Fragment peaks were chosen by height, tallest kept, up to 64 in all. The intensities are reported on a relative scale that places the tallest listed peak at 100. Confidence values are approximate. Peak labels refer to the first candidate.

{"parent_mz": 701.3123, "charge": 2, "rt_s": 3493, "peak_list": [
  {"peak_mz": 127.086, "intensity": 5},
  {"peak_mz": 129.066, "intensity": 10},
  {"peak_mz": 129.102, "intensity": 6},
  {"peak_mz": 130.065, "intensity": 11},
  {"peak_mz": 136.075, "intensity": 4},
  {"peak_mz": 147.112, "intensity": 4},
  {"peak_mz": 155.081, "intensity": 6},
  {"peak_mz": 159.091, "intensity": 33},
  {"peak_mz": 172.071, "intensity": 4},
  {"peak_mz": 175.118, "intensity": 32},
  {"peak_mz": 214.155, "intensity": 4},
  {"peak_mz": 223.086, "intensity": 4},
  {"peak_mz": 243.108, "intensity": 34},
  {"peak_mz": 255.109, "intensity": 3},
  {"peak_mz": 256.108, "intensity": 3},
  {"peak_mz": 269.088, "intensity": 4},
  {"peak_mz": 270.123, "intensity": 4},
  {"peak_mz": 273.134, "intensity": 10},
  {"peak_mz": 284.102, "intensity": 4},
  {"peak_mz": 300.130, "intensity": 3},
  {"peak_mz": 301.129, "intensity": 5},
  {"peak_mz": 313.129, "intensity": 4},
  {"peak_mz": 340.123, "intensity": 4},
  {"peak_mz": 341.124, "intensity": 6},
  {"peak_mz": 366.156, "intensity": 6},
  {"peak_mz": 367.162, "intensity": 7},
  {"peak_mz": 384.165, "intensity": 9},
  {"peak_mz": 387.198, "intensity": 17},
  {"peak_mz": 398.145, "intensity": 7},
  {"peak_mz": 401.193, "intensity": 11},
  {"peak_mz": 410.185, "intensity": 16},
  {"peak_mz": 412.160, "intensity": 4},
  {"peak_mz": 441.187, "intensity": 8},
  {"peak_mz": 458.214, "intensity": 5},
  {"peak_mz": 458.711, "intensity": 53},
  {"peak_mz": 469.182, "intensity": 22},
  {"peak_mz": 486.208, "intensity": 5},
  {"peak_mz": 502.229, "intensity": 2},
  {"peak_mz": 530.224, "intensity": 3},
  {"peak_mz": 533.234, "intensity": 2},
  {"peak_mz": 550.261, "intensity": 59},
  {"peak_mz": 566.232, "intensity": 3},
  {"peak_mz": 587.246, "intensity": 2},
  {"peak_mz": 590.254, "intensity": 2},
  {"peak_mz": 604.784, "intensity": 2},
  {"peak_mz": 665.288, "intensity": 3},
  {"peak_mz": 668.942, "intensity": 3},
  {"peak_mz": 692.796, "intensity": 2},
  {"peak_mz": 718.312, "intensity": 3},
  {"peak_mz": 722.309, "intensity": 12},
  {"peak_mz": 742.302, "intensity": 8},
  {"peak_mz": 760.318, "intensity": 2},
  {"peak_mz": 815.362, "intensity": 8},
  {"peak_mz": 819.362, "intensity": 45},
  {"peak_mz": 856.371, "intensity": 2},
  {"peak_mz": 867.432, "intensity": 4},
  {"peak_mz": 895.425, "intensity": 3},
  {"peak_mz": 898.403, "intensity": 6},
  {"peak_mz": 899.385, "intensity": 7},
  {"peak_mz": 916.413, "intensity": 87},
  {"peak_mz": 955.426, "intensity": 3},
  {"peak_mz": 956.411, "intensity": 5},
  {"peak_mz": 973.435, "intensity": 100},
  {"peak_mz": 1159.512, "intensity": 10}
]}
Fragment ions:
y1: 175.118
y3: 387.198
y4: 550.261
y5: 665.288
y6: 722.309
y7: 819.362
y7^2+: 410.185
y8: 916.413
y8^2+: 458.711
y9: 973.435
y10: 1159.512
b2: 129.066
b3: 243.108
b5: 486.208
y4-17: 533.234
y8-18: 898.403
y8-17: 899.385
y9-18: 955.426
y9-17: 956.411
b4-17: 412.160
b5-17: 469.182
b6-17: 566.232
a5: 458.214
parent-17^2+: 692.796
int(GP-28): 127.086
int(GP): 155.081
int(GN): 172.071
int(NW-28): 273.134
int(NW): 301.129
int(PPGD): 367.162
int(PPGDY): 530.224
imm Y: 136.075
imm W: 159.091
Interpretation: AGNWGPPGDYPDR (very high)
Mods: none
Formula: C62H84N18O20
Calculated monoisotopic mass: 1400.6109 Da
Error: -0.6 ppm
Bond coverage: 10 of 12
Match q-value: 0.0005
Organism: Homo sapiens
Observed mass: 1400.610 Da

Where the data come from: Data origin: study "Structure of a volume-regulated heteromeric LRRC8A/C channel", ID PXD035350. Organisms in this study: Homo sapiens and Mus musculus. Protein digestion was performed with trypsin. Instrument of acquisition: Orbitrap Exploris 480.